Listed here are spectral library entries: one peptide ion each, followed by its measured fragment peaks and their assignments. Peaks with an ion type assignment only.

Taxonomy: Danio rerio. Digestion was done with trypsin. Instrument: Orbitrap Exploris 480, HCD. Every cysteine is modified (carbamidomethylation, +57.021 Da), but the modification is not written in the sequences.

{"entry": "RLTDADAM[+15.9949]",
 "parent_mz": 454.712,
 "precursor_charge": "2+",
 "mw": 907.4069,
 "peak_mz": [166.053,173.092,237.091,422.712,486.268,557.307,654.322,655.306,672.332,715.372,725.360,743.369],
 "relInt": [60,15,15,19,27,11,4,6,100,7,4,29],
 "assignment": ["y1","y2-CH4SO","y2","prec-CH4SO^2","b4","b5","b6-H2O","b6-NH3","b6","a7","b7-H2O","b7"]}
Estimated confidence: high, 99%